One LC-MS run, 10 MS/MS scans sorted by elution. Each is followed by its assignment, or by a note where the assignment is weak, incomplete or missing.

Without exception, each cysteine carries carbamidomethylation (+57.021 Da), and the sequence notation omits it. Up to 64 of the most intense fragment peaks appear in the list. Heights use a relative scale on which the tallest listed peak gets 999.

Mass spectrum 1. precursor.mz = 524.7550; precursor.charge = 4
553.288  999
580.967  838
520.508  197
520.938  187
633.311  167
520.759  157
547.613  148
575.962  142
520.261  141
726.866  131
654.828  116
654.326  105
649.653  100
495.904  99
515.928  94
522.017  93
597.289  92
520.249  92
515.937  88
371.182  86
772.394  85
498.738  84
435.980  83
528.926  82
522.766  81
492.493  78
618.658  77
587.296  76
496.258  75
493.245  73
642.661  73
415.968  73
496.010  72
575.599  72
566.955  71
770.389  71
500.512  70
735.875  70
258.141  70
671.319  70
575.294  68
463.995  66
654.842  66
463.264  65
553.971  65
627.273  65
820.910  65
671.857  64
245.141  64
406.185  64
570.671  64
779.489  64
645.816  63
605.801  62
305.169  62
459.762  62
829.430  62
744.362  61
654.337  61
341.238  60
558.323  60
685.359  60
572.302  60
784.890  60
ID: EKT[+79.9663]PPRPQGQRPEPENR (90%)
Matched intensity: 33%
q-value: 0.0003
From protein: E3 ubiquitin-protein ligase RNF185 (RNF185, Q96GF1)
Position in protein: 104-120
Taxon: Homo sapiens
Measured neutral mass: 2094.991 Da
Annotated peaks: y6²⁺ at 371.182; y10²⁺ at 605.801; y11²⁺ at 654.326; y13³⁺ at 520.938; y14²⁺ at 829.430; y14³⁺ at 553.288; y16⁴⁺ at 492.493; b12²⁺ at 726.866; y5-NH3 at 627.273; y10-NH3²⁺ at 597.289; y11-NH3²⁺ at 645.816; y13-NH3²⁺ at 772.394; y14-NH3²⁺ at 820.910; b8-H2O²⁺ at 498.738; precursor-H2O⁴⁺ at 520.249; y11²⁺ M+1 at 654.828

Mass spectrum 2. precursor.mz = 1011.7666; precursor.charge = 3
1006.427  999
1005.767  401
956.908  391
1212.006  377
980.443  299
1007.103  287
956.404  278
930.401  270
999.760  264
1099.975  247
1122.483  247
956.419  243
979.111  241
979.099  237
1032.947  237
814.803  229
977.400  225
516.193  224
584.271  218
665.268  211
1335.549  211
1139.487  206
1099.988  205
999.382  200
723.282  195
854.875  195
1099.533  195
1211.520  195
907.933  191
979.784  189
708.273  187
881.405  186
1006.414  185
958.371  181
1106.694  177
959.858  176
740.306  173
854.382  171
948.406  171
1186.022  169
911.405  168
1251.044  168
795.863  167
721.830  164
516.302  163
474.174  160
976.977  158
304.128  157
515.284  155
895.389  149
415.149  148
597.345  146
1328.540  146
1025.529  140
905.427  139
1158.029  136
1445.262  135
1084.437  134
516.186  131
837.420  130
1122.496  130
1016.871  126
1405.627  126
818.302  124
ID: ESSTESSQSAKPVSGQDTSGNTEGS[+79.9663]PAAEK (55%) or ESSTESSQSAKPVSGQDTSGNT[+79.9663]EGSPAAEK (15%) or ESSTESSQSAKPVSGQDTS[+79.9663]GNTEGSPAAEK (10%)
The doubt is over which residue is modified.
From protein: Chloride channel CLIC-like protein 1 (CLCC1, Q96S66)
Position in protein: 485-514
Taxon: Homo sapiens
Measured neutral mass: 3032.278 Da
Annotated peaks (top candidate): y5 at 515.284; y13 at 1328.540; y19²⁺ at 956.404; b7 at 708.273; b11 at 1122.496; b14 at 1405.627; b16²⁺ at 795.863; b21²⁺ at 1032.947; y24-H3PO4²⁺ at 1158.029; b5-H2O at 516.193; b8-H2O at 818.302; b18-NH3²⁺ at 895.389; b23-NH3²⁺ at 1139.487; b27-NH3²⁺ at 1335.549; precursor-H3PO4³⁺ at 979.111; precursor-H2O³⁺ at 1005.767; internal PVSGQD at 584.271; y19²⁺ M+1 at 956.908

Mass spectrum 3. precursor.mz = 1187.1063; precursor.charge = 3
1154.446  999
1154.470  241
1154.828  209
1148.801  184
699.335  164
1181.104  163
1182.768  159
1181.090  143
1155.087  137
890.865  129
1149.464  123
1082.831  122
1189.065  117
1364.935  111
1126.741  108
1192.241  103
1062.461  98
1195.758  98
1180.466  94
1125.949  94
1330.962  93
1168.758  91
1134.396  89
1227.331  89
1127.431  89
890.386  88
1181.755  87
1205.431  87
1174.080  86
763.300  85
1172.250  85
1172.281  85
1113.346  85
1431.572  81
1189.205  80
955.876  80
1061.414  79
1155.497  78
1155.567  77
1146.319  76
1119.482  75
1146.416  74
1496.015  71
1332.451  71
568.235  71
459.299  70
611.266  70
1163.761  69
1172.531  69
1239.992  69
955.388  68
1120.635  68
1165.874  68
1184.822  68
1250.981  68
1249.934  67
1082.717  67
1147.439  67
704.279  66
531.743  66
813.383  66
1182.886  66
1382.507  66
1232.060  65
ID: ALEQQEAES[+79.9663]DSS[+79.9663]DTEEKDDDDDDEEDVGKR (20%) or ALEQQEAESDS[+79.9663]S[+79.9663]DTEEKDDDDDDEEDVGKR (20%) or ALEQQEAES[+79.9663]DS[+79.9663]SDTEEKDDDDDDEEDVGKR (5%) or ALEQQEAES[+79.9663]DSSDT[+79.9663]EEKDDDDDDEEDVGKR (5%)
The doubt is over which residue is modified.
Measured neutral mass: 3558.297 Da
Annotated peaks (top candidate): y4 at 459.299; y9 at 1062.461; y9²⁺ at 531.743; y12²⁺ at 704.279; y19²⁺ at 1146.416; y22²⁺ at 1330.962; y27³⁺ at 1082.717; b6 at 699.335; b19²⁺ at 1134.396; b20-H2O²⁺ at 1182.886; precursor-H3PO4³⁺ at 1154.446; precursor-H2O³⁺ at 1181.104

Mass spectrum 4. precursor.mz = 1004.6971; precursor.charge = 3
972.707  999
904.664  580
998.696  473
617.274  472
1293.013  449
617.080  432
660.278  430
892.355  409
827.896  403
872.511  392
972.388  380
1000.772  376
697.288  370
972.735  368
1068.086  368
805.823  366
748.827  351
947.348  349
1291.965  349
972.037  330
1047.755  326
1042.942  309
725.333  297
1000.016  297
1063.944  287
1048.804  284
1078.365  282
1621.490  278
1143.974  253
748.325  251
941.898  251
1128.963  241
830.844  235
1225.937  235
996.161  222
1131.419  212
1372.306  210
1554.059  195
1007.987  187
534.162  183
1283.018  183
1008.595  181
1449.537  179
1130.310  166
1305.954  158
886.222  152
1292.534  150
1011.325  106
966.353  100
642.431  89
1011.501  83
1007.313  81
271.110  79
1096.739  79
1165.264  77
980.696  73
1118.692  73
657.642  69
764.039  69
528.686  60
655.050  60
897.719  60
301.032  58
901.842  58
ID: GDEQS[+79.9663]CEEDVSSDTCPKEEDTEEEK (90%)
Matched intensity: 22%
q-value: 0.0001
From protein: BLOC-2 complex member HPS5 (HPS5, Q9UPZ3)
Position in protein: 574-598
Taxon: Homo sapiens
Measured neutral mass: 3011.069 Da
Annotated peaks: y10²⁺ at 617.274; y11²⁺ at 697.288; y15²⁺ at 892.355; y16²⁺ at 941.898; y18²⁺ at 1063.944; y21²⁺ at 1291.965; y23³⁺ at 947.348; b7 at 886.222; b9 at 1130.310; precursor-H3PO4³⁺ at 972.037; precursor-H2O³⁺ at 998.696

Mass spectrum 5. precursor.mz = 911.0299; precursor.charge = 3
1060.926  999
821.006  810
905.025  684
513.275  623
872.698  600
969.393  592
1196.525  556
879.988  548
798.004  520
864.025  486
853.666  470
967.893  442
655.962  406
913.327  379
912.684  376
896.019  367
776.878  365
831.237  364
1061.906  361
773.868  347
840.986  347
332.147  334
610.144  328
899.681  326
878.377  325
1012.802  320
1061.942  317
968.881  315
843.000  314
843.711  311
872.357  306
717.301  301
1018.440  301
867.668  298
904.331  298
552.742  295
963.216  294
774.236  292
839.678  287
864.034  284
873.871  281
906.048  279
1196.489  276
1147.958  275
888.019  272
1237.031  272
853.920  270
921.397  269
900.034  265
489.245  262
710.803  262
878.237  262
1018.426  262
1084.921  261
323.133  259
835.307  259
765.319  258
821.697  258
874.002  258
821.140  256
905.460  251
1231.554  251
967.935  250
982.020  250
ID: ATS[+79.9663]PSSSVSGDFDDGHHS[+79.9663]VSTPGPSR (25%) or ATS[+79.9663]PSSSVSGDFDDGHHSVS[+79.9663]TPGPSR (10%) or ATS[+79.9663]PSSSVSGDFDDGHHSVST[+79.9663]PGPSR (10%)
The doubt is over which residue is modified.
Measured neutral mass: 2730.068 Da
Annotated peaks (top candidate): y5 at 513.275; y10²⁺ at 552.742; y18²⁺ at 967.893; y20²⁺ at 1060.926; y22²⁺ at 1147.958; y23²⁺ at 1196.489; y24³⁺ at 853.666; precursor-H2O³⁺ at 905.025

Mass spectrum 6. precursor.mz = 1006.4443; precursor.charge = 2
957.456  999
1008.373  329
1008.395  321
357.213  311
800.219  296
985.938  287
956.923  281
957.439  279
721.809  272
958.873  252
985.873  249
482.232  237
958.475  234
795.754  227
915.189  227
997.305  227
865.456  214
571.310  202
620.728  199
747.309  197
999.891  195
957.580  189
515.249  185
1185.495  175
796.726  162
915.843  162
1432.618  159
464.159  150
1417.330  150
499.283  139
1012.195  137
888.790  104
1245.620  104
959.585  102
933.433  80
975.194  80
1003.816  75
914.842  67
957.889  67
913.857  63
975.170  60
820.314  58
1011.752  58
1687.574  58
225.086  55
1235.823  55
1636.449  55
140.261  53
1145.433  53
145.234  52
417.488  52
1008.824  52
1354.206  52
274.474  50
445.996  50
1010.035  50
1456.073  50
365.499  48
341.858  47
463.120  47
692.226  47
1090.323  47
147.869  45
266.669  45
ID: KVEVDGSLS[+79.9663]DS[+79.9663]HVSPPAK (25%) or KVEVDGS[+79.9663]LSDS[+79.9663]HVSPPAK (15%) or KVEVDGS[+79.9663]LS[+79.9663]DSHVSPPAK (10%)
The doubt is over which residue is modified.
Measured neutral mass: 2010.874 Da
Annotated peaks (top candidate): y5 at 499.283; b3 at 357.213; b5 at 571.310; precursor-H3PO4²⁺ at 957.456

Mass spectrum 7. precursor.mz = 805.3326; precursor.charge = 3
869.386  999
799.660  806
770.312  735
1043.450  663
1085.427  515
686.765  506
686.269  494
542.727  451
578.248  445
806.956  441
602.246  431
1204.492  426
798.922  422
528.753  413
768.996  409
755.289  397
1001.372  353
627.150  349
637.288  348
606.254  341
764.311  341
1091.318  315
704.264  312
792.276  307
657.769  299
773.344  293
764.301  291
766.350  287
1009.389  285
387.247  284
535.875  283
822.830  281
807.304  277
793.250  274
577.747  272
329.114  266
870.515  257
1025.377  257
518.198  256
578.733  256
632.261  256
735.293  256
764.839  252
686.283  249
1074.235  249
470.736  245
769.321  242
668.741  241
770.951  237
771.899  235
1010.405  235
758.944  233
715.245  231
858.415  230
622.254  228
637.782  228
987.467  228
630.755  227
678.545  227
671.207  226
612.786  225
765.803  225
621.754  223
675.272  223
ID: LMGIKS[+79.9663]EDEAGCSSVDEESYK (90%)
Matched intensity: 36%
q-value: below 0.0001
From protein: Arginine/serine-rich coiled-coil protein 2 (RSRC2, Q7L4I2)
Position in protein: 371-391
Taxon: Homo sapiens
Measured neutral mass: 2412.976 Da
Annotated peaks: y6 at 770.312; y7 at 869.386; y9 at 1043.450; y10²⁺ at 602.246; y11²⁺ at 630.755; y19²⁺ at 1085.427; b10²⁺ at 577.747; b11²⁺ at 606.254; b12²⁺ at 686.269; b15²⁺ at 822.830; b18²⁺ at 1009.389; y11-H2O²⁺ at 621.754; b10-H3PO4²⁺ at 528.753; b14-H2O²⁺ at 764.301; precursor-NH3³⁺ at 799.660; y11-H2O²⁺ M+1 at 622.254; b12²⁺ M+1 at 686.765

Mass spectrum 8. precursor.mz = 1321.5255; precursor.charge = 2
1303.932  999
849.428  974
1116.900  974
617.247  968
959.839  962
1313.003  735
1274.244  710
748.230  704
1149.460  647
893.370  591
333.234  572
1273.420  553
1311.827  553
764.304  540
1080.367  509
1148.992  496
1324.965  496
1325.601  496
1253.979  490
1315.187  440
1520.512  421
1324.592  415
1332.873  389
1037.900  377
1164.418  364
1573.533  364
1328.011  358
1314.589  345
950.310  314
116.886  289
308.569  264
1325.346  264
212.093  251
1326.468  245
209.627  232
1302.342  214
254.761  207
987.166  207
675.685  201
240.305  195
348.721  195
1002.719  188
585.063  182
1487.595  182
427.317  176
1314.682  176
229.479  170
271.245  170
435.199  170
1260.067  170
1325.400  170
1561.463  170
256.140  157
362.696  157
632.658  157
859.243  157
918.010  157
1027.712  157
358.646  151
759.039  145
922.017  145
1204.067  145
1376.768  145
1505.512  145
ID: ETDEAAFEPDY[+79.9663]NESDSESNVSVK (35%) or ETDEAAFEPDYNES[+79.9663]DSESNVSVK (20%)
The doubt is over which residue is modified.
Measured neutral mass: 2641.036 Da
Annotated peaks (top candidate): y8 at 849.428; b6 at 617.247; b7 at 764.304; b8 at 893.370; b13-H2O at 1573.533; precursor-NH3²⁺ at 1313.003

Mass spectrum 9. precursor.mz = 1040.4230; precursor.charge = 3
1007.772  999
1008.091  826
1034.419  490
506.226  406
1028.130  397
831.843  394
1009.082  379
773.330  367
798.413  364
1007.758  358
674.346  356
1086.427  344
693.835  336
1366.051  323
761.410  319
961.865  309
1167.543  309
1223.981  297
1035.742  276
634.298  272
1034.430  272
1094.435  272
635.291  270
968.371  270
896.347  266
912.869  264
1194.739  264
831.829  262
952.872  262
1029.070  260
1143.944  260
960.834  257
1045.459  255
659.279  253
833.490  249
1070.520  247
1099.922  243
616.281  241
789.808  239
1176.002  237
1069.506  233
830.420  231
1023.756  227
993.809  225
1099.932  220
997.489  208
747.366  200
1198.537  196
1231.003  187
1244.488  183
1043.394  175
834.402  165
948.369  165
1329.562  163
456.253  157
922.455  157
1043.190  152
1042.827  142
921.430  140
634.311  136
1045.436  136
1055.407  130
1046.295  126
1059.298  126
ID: LEDS[+79.9663]EVRSVASNQS[+79.9663]EMEFSSLQDM[+15.9949]PK (20%) or LEDSEVRS[+79.9663]VASNQS[+79.9663]EMEFSSLQDM[+15.9949]PK (20%) or LEDS[+79.9663]EVRSVAS[+79.9663]NQSEMEFSSLQDM[+15.9949]PK (15%) or LEDSEVRSVAS[+79.9663]NQS[+79.9663]EMEFSSLQDM[+15.9949]PK (15%)
The doubt is over which residue is modified.
Measured neutral mass: 3118.247 Da
Annotated peaks (top candidate): y4 at 506.226; y5 at 634.298; y6 at 747.366; y7 at 834.402; y8 at 921.430; b14²⁺ at 831.829; b15²⁺ at 896.347; b16²⁺ at 961.865; b18²⁺ at 1099.922; y5-H2O at 616.281; y16-H2O²⁺ at 968.371; b9-H3PO4 at 997.489; b16-H3PO4²⁺ at 912.869; b16-H2O²⁺ at 952.872; b19-H3PO4²⁺ at 1094.435; precursor-H3PO4³⁺ at 1007.772; precursor-H2O³⁺ at 1034.419

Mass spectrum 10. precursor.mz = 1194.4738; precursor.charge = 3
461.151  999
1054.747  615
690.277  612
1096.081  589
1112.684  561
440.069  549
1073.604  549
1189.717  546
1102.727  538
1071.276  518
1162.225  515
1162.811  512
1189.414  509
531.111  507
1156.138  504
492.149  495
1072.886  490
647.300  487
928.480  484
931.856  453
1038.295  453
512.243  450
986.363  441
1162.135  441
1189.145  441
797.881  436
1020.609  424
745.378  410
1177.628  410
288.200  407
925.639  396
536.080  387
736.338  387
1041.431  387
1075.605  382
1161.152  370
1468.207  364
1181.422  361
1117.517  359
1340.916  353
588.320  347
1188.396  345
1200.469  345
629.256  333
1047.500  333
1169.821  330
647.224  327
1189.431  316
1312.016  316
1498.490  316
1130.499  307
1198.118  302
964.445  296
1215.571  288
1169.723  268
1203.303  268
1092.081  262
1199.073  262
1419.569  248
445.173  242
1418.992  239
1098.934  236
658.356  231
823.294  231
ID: EESDWPASGSSS[+79.9663]PLRGESAADS[+79.9663]DGWDSAPSDLR (30%) or EESDWPASGSSSPLRGES[+79.9663]AADS[+79.9663]DGWDSAPSDLR (15%) or EESDWPASGSS[+79.9663]SPLRGESAADS[+79.9663]DGWDSAPSDLR (10%) or EESDWPASGS[+79.9663]SSPLRGESAADS[+79.9663]DGWDSAPSDLR (10%)
The doubt is over which residue is modified.
Measured neutral mass: 3580.400 Da
Annotated peaks (top candidate): y2 at 288.200; y6 at 658.356; y7 at 745.378; y24²⁺ at 1312.016; y27²⁺ at 1419.569; b4 at 461.151; b5 at 647.224; b20²⁺ at 1041.431; b21²⁺ at 1098.934; b26²⁺ at 1418.992

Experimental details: The sample was prepared from Homo sapiens. Lysate digested with EasyPep Mini kit; phosphopeptides enriched with High-Select TiO2 kit; LC-MS/MS. Sample details: strain: HEK293T; material: cell lysate; extract: TiO2 phosphopeptide enrichment; genotype: GFP only (control). Enzymatic digestion was performed using trypsin.